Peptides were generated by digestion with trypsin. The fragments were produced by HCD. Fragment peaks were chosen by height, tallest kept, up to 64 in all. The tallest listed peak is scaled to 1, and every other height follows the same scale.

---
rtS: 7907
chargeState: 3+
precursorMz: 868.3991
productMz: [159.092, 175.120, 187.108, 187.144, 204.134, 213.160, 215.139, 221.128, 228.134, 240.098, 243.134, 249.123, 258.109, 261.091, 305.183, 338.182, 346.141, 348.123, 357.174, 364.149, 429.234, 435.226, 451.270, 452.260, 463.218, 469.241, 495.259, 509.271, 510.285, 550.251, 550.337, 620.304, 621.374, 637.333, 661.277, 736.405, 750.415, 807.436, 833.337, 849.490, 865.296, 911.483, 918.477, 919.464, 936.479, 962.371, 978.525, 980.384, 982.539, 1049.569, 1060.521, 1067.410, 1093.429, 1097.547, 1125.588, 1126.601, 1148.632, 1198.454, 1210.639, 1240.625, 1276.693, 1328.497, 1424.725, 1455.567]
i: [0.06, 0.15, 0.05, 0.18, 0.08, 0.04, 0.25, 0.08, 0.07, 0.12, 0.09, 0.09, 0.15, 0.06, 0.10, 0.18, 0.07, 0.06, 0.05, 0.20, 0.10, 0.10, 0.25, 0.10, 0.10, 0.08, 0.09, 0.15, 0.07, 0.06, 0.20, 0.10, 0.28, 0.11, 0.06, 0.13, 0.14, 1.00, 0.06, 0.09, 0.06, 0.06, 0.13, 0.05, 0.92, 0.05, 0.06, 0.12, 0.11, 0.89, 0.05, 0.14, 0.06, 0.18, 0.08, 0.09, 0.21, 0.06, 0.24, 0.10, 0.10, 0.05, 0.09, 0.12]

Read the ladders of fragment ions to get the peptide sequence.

In neutral form, the 3+ precursor at m/z 868.3991 has a mass of 2602.175 Da.

The y-ion series, read from the C-terminus, with a start of 19.018 (water plus a proton):
y1 175.120: +156.102 = R
y2 338.182: +163.062 = Y
y3 451.270: +113.088 = L/I
y4 550.337: +99.067 = V
y5 621.374: +71.037 = A
y6 750.415: +129.041 = E
y7 807.436: +57.021 = G
y8 936.479: +129.043 = E
y9 1049.569: +113.090 = L/I
y10 1148.632: +99.063 = V
y11 1276.693: +128.061 = Q
The last y ion falls 1326.49 short of MH+, which corresponds to residues not identified by this step

From the N-terminus, the b series, with one proton (1.007) as its origin:
b2 249.123: +248.116 = possibly F + T (order not shown)
b3 364.149: +115.026 = D
b4 463.218: +99.069 = V
b5 550.251: +87.033 = S
b ion 980.384: +430.133 = residues not identified by this step
b ion 1067.410: +87.026 = S
b ion 1198.454: +131.044 = M
b ion 1455.567: +257.113 = possibly A + W, or E + Q (order not shown)

b 1198.454 plus y 1276.693 differs from the neutral mass plus two protons by 129.04 = E

Together the steps give <248.116>DVS<430.133>SMEQVLEGEAVLYR, with each open stretch written as its mass. Mass does not tell L from I, so L stands for either.

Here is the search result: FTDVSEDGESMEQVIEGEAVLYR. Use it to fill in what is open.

FT accounts for the 248.116 gap (calc. 248.116).
EDGE accounts for the 430.133 gap (calc. 430.134).
Whole peptide: calculated 2602.174 Da, measured 2602.175.

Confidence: near certain, 99%
Fragment assignments: [(807.436, "y7"), (936.479, "y8"), (1049.569, "y9"), (621.374, "y5"), (215.139, "internal IE-CO"), (451.270, "y3"), (1148.632, "y10"), (550.337, "y4"), (364.149, "b3"), (338.182, "y2"), (175.120, "y1"), (258.109, "internal EQ"), (750.415, "y6"), (1067.410, "b10"), (918.477, "y8-H2O"), (980.384, "b9"), (1455.567, "b13"), (240.098, "internal EQ-H2O"), (463.218, "b4"), (1276.693, "y11"), (435.226, "a4"), (243.134, "internal IE"), (249.123, "b2"), (221.128, "a2"), (346.141, "b3-H2O"), (228.134, "internal QV"), (1198.454, "b11"), (661.277, "b6-H2O"), (833.337, "b8-H2O"), (550.251, "b5"), (348.123, "internal ESM"), (261.091, "internal ME"), (187.108, "internal VS"), (357.174, "internal EQV"), (962.371, "b9-H2O"), (919.464, "y8-NH3"), (213.160, "internal VI")]